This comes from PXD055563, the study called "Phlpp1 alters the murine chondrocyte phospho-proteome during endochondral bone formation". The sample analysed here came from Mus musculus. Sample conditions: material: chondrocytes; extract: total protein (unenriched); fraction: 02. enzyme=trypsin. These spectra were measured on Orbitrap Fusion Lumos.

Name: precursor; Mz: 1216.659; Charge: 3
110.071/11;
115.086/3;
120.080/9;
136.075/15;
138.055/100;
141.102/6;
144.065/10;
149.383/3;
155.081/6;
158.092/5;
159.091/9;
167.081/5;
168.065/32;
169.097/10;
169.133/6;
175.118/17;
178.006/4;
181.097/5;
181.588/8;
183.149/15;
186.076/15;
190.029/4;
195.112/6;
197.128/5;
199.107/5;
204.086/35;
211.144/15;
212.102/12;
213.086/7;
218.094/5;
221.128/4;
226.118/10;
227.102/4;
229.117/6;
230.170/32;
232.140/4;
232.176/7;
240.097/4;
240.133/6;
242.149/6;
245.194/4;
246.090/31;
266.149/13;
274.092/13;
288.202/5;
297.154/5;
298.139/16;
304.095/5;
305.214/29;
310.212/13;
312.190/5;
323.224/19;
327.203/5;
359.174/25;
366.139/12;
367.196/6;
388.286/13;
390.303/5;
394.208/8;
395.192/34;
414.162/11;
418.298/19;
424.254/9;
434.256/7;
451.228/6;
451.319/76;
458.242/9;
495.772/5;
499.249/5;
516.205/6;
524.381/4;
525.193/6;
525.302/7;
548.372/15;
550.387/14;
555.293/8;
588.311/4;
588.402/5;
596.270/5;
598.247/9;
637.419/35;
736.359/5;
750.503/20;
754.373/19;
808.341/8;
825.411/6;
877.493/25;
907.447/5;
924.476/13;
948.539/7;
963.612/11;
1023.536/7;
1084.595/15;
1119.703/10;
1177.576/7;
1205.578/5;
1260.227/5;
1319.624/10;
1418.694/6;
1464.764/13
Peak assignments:
m/z 218.094: a2
m/z 246.090: b2
m/z 266.149: internal PPA
m/z 298.139: internal PAE
m/z 305.214: tag ion
m/z 310.212: internal IVP
m/z 327.203: internal NIV
m/z 359.174: b3
m/z 395.192: internal PPAE
m/z 414.162: internal PNSD
m/z 424.254: internal NIVP
m/z 451.319: y1
m/z 458.242: b4
m/z 525.302: internal PIVNT
m/z 550.387: y2
m/z 555.293: b5
m/z 596.270: internal PAEPNS
m/z 637.419: y3
m/z 750.503: y4
m/z 963.612: y6
m/z 1084.595: y18^2+
m/z 1119.703: y8
Best candidate: MNIVPIVNTNDAVVPPAEPNSDLQGVNVISVK[TMTpro] 0.90
Theoretical neutral mass: 3646.9565 Da
Intensity explained: 33%
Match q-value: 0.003
Species: Mus musculus
Stretches of unproven order: M1-N2, I6-V14, P15-Q24, G25-V26, N27-V28